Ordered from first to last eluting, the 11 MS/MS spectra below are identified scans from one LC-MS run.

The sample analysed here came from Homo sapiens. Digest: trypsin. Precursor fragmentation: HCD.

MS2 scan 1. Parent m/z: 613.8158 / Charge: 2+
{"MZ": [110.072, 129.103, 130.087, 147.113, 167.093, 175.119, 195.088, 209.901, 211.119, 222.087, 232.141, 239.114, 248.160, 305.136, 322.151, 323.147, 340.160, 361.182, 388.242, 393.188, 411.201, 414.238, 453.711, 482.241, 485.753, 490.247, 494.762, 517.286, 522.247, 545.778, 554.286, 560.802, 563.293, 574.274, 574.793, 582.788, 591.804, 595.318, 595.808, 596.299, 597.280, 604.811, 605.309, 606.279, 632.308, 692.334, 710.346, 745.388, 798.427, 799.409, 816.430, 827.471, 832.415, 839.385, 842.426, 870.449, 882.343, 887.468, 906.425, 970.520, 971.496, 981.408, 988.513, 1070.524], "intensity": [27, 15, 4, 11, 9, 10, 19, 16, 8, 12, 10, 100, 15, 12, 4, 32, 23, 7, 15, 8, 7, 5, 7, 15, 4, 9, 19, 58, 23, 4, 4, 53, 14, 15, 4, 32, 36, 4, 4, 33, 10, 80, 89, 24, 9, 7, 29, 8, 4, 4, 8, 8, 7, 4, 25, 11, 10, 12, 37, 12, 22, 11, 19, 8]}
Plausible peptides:
#1 THTAAIDERGR [very high, 99%]
Theoretical neutral mass: 1225.6163 Da
Mass error: +0.6 ppm
Bonds covered: 10 of 10
Protein match: Serine/threonine-protein kinase Nek9 (NEK9, Q8TD19)
Precursor neutral mass: 1225.617 Da
Stretches of unproven order: none
Matched peaks: 110.072 = immonium H, 175.119 = y_1, 211.119 = a_2, 232.141 = y_2, 239.114 = b_2, 322.151 = b_3-H2O, 340.160 = b_3, 388.242 = y_3, 393.188 = b_4-H2O, 411.201 = b_4, 482.241 = b_5, 485.753 = y_9-H2O++, 494.762 = y_9++, 517.286 = y_4, 554.286 = y_10-H2O++, 563.293 = y_10++, 595.318 = b_6, 604.811 = prec-H2O++, 605.309 = prec-NH3++, 632.308 = y_5, 692.334 = b_7-H2O, 710.346 = b_7, 745.388 = y_6, 798.427 = y_7-H2O, 799.409 = y_7-NH3, 816.430 = y_7, 839.385 = b_8, 870.449 = y_8-NH3, 887.468 = y_8, 970.520 = y_9-H2O, 971.496 = y_9-NH3, 988.513 = y_9

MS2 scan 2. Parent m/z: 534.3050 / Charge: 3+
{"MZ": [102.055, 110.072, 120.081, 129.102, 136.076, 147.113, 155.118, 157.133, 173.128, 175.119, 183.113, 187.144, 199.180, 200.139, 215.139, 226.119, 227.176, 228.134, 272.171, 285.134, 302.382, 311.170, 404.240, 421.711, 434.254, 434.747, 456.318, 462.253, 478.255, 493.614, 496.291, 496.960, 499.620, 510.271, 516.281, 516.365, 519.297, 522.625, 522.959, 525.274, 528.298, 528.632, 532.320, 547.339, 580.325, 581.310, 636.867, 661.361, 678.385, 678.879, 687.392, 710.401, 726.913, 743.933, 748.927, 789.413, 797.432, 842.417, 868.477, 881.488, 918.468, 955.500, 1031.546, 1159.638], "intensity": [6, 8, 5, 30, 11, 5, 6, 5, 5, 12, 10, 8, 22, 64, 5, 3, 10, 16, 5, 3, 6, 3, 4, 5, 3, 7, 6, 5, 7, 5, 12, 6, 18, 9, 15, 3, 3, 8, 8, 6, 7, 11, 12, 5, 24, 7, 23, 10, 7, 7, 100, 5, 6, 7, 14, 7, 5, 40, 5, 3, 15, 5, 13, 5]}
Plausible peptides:
#1 NLTLKIEQETQKR [very high, 99%]
Theoretical neutral mass: 1599.8944 Da
Mass error: -0.8 ppm
Bonds covered: 10 of 12
Protein match: Rho-associated protein kinase 2 (ROCK2, O75116)
Precursor neutral mass: 1599.893 Da
Stretches of unproven order: T10-K12
Matched peaks: 102.055 = immonium E, 175.119 = y_1, 187.144 = int LT-CO, 200.139 = a_2, 215.139 = int LT, 228.134 = b_2, 311.170 = b_3-H2O, 456.318 = int LTLK, 496.291 = y_12+++, 516.281 = y_8++, 528.298 = prec-H2O+++, 528.632 = prec-NH3+++, 532.320 = y_4, 580.325 = y_9++, 636.867 = y_10++, 661.361 = y_5, 678.385 = y_11-H2O++, 678.879 = y_11-NH3++, 687.392 = y_11++, 743.933 = y_12++, 789.413 = y_6, 918.468 = y_7, 1031.546 = y_8, 1159.638 = y_9

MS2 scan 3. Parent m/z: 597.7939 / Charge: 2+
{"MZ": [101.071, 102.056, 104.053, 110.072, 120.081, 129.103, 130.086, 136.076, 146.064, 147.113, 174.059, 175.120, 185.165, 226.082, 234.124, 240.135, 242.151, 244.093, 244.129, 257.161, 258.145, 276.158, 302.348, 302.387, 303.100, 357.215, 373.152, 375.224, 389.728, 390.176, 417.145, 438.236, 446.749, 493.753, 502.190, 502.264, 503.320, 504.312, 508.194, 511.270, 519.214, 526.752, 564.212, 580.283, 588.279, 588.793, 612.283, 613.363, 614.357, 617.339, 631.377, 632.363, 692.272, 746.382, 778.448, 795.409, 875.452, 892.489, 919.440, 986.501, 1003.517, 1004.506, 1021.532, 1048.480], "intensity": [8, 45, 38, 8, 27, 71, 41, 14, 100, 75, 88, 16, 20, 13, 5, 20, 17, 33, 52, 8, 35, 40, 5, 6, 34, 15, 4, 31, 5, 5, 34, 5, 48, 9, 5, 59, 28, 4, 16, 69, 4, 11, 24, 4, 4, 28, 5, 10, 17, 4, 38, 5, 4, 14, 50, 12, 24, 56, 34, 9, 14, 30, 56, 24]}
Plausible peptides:
#1 [+42.0106]-MENFQKVEK [very high, 99%]
Theoretical neutral mass: 1193.5751 Da
Mass error: -1.5 ppm
Bonds covered: 8 of 8
Protein match: Cyclin-dependent kinase 2 (CDK2, P24941)
Precursor neutral mass: 1193.573 Da
Stretches of unproven order: none
Matched peaks: 101.071 = immonium Q, 102.056 = immonium E, 104.053 = immonium M, 120.081 = immonium F, 129.103 = y_1-H2O, 130.086 = y_1-NH3, 146.064 = a_1, 147.113 = y_1, 174.059 = b_1, 226.082 = int EN-H2O, 244.093 = int EN, 257.161 = int QK, 258.145 = y_2-H2O, 276.158 = y_2, 303.100 = b_2, 357.215 = y_3-H2O, 375.224 = y_3, 389.728 = y_6++, 390.176 = int NFQ, 417.145 = b_3, 438.236 = y_7-NH3++, 446.749 = y_7++, 502.264 = y_8-H2O++, 503.320 = y_4, 511.270 = y_8++, 564.212 = b_4, 588.793 = prec-H2O++, 613.363 = y_5-H2O, 614.357 = y_5-NH3, 631.377 = y_5, 692.272 = b_5, 778.448 = y_6, 892.489 = y_7, 919.440 = b_7, 1003.517 = y_8-H2O, 1004.506 = y_8-NH3, 1021.532 = y_8, 1048.480 = b_8

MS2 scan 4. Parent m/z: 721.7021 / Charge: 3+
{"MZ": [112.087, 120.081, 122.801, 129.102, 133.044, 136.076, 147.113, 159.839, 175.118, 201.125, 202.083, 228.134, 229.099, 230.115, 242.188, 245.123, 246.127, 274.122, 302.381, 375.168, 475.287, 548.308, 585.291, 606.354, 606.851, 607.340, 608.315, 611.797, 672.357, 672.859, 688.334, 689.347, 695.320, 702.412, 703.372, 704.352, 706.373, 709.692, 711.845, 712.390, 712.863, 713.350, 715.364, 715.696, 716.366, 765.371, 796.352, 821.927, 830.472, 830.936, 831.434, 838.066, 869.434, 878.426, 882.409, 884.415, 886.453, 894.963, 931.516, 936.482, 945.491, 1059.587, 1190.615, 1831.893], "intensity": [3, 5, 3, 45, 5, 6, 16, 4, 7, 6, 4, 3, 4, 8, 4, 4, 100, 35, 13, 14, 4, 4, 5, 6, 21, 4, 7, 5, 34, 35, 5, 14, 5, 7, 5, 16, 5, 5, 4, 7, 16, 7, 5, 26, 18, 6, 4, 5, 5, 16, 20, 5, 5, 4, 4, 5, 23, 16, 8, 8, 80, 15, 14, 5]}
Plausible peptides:
#1 C[+57.0215]LTQNDLKMQTQQVNTLK [very high, 99%]
Theoretical neutral mass: 2162.0824 Da
Mass error: +1.0 ppm
Bonds covered: 10 of 17
Protein match: Rho-associated protein kinase 2 (ROCK2, O75116)
Precursor neutral mass: 2162.084 Da
Stretches of unproven order: C1-L2, N5-K8, Q13-V14, N15-L17
Matched peaks: 129.102 = y_1-H2O, 133.044 = a_1, 147.113 = y_1, 228.134 = int QV, 230.115 = int TQ, 242.188 = y_2-H2O, 246.127 = a_2, 274.122 = b_2, 375.168 = b_3, 475.287 = y_4, 702.412 = y_6, 715.696 = prec-H2O+++, 821.927 = y_14-H2O++, 830.472 = y_7, 830.936 = y_14++, 831.434 = y_14++ isotope, 886.453 = y_15-NH3++, 894.963 = y_15++, 931.516 = y_8, 936.482 = y_16-H2O++, 945.491 = y_16++, 1059.587 = y_9, 1190.615 = y_10

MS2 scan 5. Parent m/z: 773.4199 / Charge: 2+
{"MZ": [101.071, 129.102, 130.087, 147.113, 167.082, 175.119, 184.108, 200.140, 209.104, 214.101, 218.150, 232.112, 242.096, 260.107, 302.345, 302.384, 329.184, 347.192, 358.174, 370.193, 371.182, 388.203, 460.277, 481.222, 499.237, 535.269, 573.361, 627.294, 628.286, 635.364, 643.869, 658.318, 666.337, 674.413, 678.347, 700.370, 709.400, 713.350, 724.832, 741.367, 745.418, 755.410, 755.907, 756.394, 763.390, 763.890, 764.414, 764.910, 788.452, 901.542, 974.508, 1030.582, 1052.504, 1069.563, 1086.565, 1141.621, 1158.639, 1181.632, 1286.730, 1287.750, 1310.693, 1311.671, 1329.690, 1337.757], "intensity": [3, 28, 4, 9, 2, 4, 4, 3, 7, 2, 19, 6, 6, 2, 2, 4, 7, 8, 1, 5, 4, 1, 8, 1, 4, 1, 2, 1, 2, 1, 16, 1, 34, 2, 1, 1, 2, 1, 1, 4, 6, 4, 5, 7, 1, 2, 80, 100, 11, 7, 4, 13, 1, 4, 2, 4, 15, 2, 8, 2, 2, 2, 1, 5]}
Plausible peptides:
#1 QMKQEINTLLEAK [very high, 99%]
Theoretical neutral mass: 1544.8232 Da
Mass error: +1.3 ppm
Bonds covered: 12 of 12
Protein match: Rho-associated protein kinase 1 (ROCK1, Q13464)
Precursor neutral mass: 1544.825 Da
Stretches of unproven order: none
Matched peaks: 101.071 = a_1, 129.102 = y_1-H2O, 130.087 = y_1-NH3, 147.113 = y_1, 200.140 = y_2-H2O, 218.150 = y_2, 232.112 = a_2, 242.096 = b_2-H2O, 260.107 = b_2, 329.184 = y_3-H2O, 347.192 = y_3, 370.193 = b_3-H2O, 371.182 = b_6-NH3++, 388.203 = b_3, 460.277 = y_4, 499.237 = b_4-NH3, 535.269 = b_9-NH3++, 573.361 = y_5, 627.294 = b_5-H2O, 628.286 = b_5-NH3, 635.364 = y_11-NH3++, 643.869 = y_11++, 674.413 = y_6, 700.370 = b_12++, 709.400 = y_12++, 741.367 = b_6-NH3, 764.414 = prec-H2O++, 764.910 = prec-NH3++, 788.452 = y_7, 901.542 = y_8, 1030.582 = y_9, 1086.565 = b_9, 1141.621 = y_10-NH3, 1158.639 = y_10, 1181.632 = b_10-H2O, 1286.730 = y_11, 1310.693 = b_11-H2O, 1311.671 = b_11-NH3

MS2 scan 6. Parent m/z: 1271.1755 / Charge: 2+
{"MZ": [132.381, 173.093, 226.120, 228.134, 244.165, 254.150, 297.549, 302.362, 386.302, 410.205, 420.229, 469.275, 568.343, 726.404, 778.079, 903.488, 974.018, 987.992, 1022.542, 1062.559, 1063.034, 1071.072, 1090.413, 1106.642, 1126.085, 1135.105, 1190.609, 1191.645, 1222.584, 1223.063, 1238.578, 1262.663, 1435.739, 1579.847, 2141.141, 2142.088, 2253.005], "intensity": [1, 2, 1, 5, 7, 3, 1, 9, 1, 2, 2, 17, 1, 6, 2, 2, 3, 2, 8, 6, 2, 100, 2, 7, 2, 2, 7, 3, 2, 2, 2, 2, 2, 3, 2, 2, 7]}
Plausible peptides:
#1 ATVQPPPQAAGSSNQPGLLASVPQPK via the M+1 peak [high, 90%]
Theoretical neutral mass: 2539.3395 Da
Bonds covered: 11 of 25
Protein match: AP2-associated protein kinase 1 (AAK1, Q2M2I8)
Precursor neutral mass: 2540.336 Da (M+1 peak)
Stretches of unproven order: A1-T2, P7-A10, G11-Q15, P16-L19, A20-S21, P23-Q24, P25-K26
Matched peaks: 173.093 = b_2, 226.120 = int QP, 228.134 = int VQ, 244.165 = y_2, 254.150 = b_3-H2O, 469.275 = y_4, 568.343 = y_5, 726.404 = y_7, 974.018 = y_20++, 1022.542 = y_21++, 1062.559 = y_22-NH3++, 1071.072 = y_22++, 1106.642 = y_11, 1126.085 = y_23-H2O++, 1135.105 = y_23++, 1579.847 = y_16, 2141.141 = y_22

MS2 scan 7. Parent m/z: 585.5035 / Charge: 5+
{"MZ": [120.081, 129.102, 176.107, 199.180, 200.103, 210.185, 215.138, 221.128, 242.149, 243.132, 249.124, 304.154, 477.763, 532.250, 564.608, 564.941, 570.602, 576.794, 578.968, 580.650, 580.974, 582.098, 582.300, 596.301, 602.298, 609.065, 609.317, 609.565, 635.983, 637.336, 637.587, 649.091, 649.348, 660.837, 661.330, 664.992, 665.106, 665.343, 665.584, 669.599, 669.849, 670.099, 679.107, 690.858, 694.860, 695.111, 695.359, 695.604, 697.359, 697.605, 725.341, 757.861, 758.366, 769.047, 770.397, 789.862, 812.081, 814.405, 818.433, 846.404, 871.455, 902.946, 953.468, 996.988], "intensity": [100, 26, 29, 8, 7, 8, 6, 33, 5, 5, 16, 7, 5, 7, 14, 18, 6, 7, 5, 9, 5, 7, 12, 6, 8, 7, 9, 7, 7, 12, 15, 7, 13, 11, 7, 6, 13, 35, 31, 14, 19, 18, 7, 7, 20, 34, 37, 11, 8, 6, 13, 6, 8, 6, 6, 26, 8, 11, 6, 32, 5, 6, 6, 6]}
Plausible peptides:
#1 FTELKAQLSTILEEEKAQQEERM[+15.9949]R [very high, 99%]
Theoretical neutral mass: 2922.4757 Da
Mass error: +1.9 ppm
Bonds covered: 12 of 23
Protein match: Focal adhesion kinase 1 (PTK2, Q05397)
Precursor neutral mass: 2922.481 Da
Stretches of unproven order: F1-T2, E3-K5, A6-Q7, A17-E20, E21-R24
Matched peaks: 120.081 = immonium F, 221.128 = a_2, 249.124 = b_2, 304.154 = y_4++, 532.250 = y_8++, 564.608 = y_13+++, 564.941 = y_13+++ isotope, 582.098 = prec-NH3^5, 582.300 = prec-NH3^5 isotope, 596.301 = y_9++, 602.298 = y_14+++, 635.983 = y_15+++, 664.992 = y_16+++, 725.341 = y_11++, 757.861 = y_12-CH4SO++, 758.366 = y_12-CH4SO++ isotope, 769.047 = y_19+++, 789.862 = y_12++, 814.405 = y_13-CH4SO++, 818.433 = b_7, 846.404 = y_13++, 902.946 = y_14++, 953.468 = y_15++, 996.988 = y_16++

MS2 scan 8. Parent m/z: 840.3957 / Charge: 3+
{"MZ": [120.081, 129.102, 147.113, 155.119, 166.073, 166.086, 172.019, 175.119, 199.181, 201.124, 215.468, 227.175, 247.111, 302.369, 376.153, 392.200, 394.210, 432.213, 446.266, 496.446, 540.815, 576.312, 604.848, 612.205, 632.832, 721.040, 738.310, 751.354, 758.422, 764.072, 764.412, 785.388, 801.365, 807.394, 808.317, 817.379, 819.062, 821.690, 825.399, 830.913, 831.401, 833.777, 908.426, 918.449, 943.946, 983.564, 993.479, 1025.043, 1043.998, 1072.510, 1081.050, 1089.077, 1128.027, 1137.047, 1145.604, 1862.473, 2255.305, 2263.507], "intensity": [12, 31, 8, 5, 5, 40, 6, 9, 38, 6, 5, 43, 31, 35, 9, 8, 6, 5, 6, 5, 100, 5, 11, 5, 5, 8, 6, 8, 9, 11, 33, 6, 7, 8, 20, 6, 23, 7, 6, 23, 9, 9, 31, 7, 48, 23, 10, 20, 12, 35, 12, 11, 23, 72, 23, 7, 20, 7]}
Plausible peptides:
#1 VM[+15.9949]EGTVAAQDEFYRSGWALNMK [high, 90%]
Theoretical neutral mass: 2518.1621 Da
Mass error: +1.3 ppm
Bonds covered: 10 of 21
Protein match: Tyrosine-protein kinase CSK (CSK, P41240)
Precursor neutral mass: 2518.165 Da
Stretches of unproven order: V1-M2, A8-D10, E11-W17, A18-L19, N20-M21
Matched peaks: 120.081 = immonium F, 129.102 = y_1-H2O, 147.113 = y_1, 247.111 = b_2, 376.153 = b_3, 392.200 = y_3, 576.312 = y_5, 751.354 = y_12++, 819.062 = prec-CH4SO+++, 908.426 = y_15++, 943.946 = y_16++, 993.479 = y_17++, 1043.998 = y_18++, 1072.510 = y_19++, 1128.027 = y_20-H2O++, 1137.047 = y_20++

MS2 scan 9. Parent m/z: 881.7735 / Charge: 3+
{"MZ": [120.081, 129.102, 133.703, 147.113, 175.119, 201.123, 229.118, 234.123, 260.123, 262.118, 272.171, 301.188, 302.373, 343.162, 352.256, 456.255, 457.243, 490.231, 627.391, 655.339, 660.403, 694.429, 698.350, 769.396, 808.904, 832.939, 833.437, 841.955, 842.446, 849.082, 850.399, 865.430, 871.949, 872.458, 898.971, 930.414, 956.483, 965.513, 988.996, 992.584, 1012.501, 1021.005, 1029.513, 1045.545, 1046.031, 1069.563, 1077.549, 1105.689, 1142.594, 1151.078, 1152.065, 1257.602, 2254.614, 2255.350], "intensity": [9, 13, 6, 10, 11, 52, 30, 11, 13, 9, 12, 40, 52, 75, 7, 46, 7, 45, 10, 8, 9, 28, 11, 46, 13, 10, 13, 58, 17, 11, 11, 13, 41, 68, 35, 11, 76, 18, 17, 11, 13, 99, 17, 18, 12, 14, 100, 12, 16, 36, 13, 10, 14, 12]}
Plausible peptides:
#1 DLNFLEDNPSLKDIM[+15.9949]LANQPSPR [very high, 99%]
Theoretical neutral mass: 2642.3010 Da
Mass error: -0.9 ppm
Bonds covered: 14 of 22
Protein match: Serine/threonine-protein kinase SIK2 (SIK2, Q9H0K1)
Precursor neutral mass: 2642.299 Da
Stretches of unproven order: D1-L2, P9-D13, M15-L16, N18-Q19, P20-S21
Matched peaks: 120.081 = immonium F, 175.119 = y_1, 201.123 = a_2, 229.118 = b_2, 234.123 = int NF-CO, 262.118 = int NF, 272.171 = y_2, 343.162 = b_3, 456.255 = y_4, 490.231 = b_4, 698.350 = y_6, 769.396 = y_7, 832.939 = y_15-H2O++, 833.437 = y_15-NH3++, 841.955 = y_15++, 898.971 = y_16++, 956.483 = y_17++, 965.513 = y_9-CH4SO, 1012.501 = y_9-NH3, 1021.005 = y_18++, 1029.513 = y_9, 1045.545 = y_19-CH4SO++, 1077.549 = y_19++, 1142.594 = y_10, 1151.078 = y_20++

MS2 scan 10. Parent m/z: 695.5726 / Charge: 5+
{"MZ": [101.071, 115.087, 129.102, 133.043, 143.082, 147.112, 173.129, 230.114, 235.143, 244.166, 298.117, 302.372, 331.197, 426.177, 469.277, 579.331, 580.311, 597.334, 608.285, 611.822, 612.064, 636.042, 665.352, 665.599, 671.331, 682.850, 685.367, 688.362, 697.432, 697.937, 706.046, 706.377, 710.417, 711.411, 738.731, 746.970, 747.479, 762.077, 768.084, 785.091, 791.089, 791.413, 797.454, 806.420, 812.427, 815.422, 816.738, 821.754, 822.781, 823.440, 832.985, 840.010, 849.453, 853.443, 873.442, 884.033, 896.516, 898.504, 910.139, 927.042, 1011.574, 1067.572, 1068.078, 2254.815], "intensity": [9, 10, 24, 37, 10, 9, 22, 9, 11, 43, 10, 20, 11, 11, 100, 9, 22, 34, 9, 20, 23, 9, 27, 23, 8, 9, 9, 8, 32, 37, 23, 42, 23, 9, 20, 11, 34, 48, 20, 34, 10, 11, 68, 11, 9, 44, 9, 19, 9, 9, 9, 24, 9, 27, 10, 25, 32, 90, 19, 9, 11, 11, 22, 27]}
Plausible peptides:
#1 QWQSLIEESARRPKPLVDPAC[+57.0215]ITSIQPGAPK via the M+1 peak [high, 90%]
Theoretical neutral mass: 3471.8297 Da
Bonds covered: 11 of 30
Protein match: Serine/threonine-protein kinase PAK 4 (PAK4, O96013)
Precursor neutral mass: 3472.827 Da (M+1 peak)
Stretches of unproven order: Q1-P13, K14-D18, P19-A20, P27-A29
Matched peaks: 101.071 = a_1, 129.102 = y_1-H2O, 133.043 = immonium C(cam), 147.112 = y_1, 235.143 = y_5++, 244.166 = y_2, 298.117 = b_2-NH3, 426.177 = b_3-NH3, 469.277 = y_5, 580.311 = y_6-NH3, 597.334 = y_6, 710.417 = y_7, 768.084 = b_20+++, 791.413 = b_13++, 797.454 = y_8, 898.504 = y_9, 1011.574 = y_10, 1067.572 = b_18++, 1068.078 = b_18++ isotope

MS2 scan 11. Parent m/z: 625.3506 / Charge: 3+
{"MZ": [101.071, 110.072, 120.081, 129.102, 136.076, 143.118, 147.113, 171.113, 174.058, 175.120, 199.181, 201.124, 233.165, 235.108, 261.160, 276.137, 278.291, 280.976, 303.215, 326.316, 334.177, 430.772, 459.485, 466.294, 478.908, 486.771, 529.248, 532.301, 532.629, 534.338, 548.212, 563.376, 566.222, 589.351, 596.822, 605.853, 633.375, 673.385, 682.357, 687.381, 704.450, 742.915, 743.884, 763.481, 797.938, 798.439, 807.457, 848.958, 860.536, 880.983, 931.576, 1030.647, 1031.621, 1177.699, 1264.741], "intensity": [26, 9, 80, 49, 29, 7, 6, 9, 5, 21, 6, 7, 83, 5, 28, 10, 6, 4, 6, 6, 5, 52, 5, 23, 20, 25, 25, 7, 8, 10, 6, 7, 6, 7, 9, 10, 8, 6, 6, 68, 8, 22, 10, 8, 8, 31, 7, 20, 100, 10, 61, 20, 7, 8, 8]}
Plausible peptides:
#1 LFQGYSFVAPSILFKR via the M+1 peak [high, 90%]
Theoretical neutral mass: 1872.0298 Da
Bonds covered: 11 of 15
Protein match: Ribosomal protein S6 kinase alpha-5 (RPS6KA5, O75582)
Precursor neutral mass: 1873.030 Da (M+1 peak)
Stretches of unproven order: L1-F2, G4-Y5, S11-I12, L13-F14
Matched peaks: 101.071 = immonium Q, 120.081 = immonium F, 136.076 = immonium Y, 143.118 = int VA-CO, 171.113 = int VA, 175.120 = y_1, 201.124 = int SI, 233.165 = a_2, 235.108 = int SF, 261.160 = b_2, 276.137 = int FQ, 303.215 = y_2, 334.177 = int SFV, 430.772 = y_7++, 466.294 = y_8++, 563.376 = y_4, 589.351 = y_10++, 742.915 = y_13++, 763.481 = y_6, 797.938 = y_14-H2O++, 798.439 = y_14-NH3++, 860.536 = y_7, 931.576 = y_8, 1030.647 = y_9, 1177.699 = y_10, 1264.741 = y_11